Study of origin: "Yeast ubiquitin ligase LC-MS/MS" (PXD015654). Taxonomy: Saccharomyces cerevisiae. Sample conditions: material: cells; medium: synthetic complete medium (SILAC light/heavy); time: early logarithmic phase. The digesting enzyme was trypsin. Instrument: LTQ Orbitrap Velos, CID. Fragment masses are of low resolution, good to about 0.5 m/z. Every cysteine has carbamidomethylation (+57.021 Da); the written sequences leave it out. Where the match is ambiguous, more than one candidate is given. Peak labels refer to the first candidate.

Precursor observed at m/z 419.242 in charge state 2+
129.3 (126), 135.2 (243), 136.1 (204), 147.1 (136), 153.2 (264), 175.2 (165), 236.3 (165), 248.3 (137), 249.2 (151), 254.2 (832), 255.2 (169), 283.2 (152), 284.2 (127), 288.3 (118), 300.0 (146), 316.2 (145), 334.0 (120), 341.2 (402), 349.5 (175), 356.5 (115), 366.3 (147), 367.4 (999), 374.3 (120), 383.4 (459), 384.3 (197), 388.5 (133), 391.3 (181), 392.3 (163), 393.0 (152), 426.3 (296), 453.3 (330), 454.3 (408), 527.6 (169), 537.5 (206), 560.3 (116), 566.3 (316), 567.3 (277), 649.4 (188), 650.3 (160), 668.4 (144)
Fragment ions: y1 = 153.2 | y2 = 254.2 | y3 = 367.4 | y5 = 537.5 | y1-H2O = 135.2 | y2-H2O = 236.3 | b3-H2O = 283.2 | b5-H2O = 453.3 | b5-NH3 = 454.3 | b6-H2O = 566.3 | b7-NH3 = 668.4
Possible peptides:
* QGDGLLTK[Label:13C(6)] [confident]
Matched intensity: 44%
Cleavages seen: 4 of 7
Protein match: 26S proteasome regulatory subunit RPN7 (RPN7, Q06103)
Residues: 406-413
Protein's organism: Saccharomyces cerevisiae
Observed mass: 836.469 Da
Residues whose order the peaks leave open: Q1-D3, G4-L5